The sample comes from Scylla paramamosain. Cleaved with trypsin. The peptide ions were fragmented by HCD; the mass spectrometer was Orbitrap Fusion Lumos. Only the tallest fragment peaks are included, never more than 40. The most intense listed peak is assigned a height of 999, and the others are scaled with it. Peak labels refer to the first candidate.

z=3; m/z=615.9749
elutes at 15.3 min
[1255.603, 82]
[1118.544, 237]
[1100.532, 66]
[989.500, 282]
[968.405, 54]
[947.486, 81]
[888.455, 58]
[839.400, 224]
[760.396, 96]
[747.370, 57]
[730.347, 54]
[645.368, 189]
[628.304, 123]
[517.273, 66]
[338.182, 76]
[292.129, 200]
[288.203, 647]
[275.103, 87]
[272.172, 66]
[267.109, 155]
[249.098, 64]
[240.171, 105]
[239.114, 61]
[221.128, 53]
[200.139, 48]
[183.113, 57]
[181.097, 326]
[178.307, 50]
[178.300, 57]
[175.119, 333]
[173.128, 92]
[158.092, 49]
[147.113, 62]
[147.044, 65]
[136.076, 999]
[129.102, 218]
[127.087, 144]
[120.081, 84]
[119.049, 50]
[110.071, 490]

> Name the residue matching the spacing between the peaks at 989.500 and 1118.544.
The gap equals 129.044 and corresponds to glutamate (E), which has a residue mass of 129.043.

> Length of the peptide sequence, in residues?
The peptide has 15 residues.

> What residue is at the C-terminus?
That is arginine (R).

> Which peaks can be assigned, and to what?
110.071	imm. H
136.076	imm. Y
158.092	y(1)-NH3
175.119	y(1)
239.114	int. HE-CO
249.098	int. HE-H2O
267.109	int. HE
275.103	b(2)-NH3
288.203	y(2)
292.129	b(2)
338.182	int. SIH
517.273	y(4)
628.304	y(10)++
645.368	y(5)
760.396	y(6)
839.400	b(7)-H2O
888.455	y(7)
989.500	y(8)
1100.532	y(9)-H2O
1118.544	y(9)
1255.603	y(10)

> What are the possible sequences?
YQVSIHETQDKNDLR
Certainty: 99%

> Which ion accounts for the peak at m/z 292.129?
It is b(2) at m/z 292.129: the first 2 residues (YQ), charge 1+.